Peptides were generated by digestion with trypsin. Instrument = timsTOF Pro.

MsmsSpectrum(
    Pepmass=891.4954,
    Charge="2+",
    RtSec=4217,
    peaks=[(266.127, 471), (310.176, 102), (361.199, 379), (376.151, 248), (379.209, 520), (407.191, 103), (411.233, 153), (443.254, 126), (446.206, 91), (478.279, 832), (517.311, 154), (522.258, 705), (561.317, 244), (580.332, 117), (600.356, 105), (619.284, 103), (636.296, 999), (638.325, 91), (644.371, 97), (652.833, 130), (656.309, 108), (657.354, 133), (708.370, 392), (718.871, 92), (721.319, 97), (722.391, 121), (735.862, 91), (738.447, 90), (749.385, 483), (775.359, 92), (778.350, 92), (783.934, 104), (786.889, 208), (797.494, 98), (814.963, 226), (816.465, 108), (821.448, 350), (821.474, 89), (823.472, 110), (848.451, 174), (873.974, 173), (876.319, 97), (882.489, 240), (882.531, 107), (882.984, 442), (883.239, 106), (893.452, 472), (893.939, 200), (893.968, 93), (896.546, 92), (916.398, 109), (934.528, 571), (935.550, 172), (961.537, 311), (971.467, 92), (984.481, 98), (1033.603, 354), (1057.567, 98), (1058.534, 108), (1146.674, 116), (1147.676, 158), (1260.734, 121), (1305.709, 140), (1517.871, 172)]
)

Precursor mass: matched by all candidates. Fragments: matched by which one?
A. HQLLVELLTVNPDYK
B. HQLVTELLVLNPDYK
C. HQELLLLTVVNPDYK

B, namely HQLVTELLVLNPDYK. Looking at matched b and y ions, we get 7 for A, 17 for B and 6 for C.

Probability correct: 99%
Peaks accounted for:
y2 310.18
y4 522.26
y5 636.30
y6 749.39
y7 848.45
y8 961.54
b2 266.13
b3 379.21
b4 478.28
b6 708.37
b7 821.45
b7^2 411.23
b8 934.53
b9 1033.60
b9^2 517.31
b10 1146.67
b11 1260.73
y3-H2O 407.19
y5-NH3 619.28
b3-H2O 361.20
b5-H2O 561.32
parent-H2O^2 882.49
parent-NH3^2 882.98
int(PDY) 376.15
int(LVTE) 443.25
b10 isotope 1147.68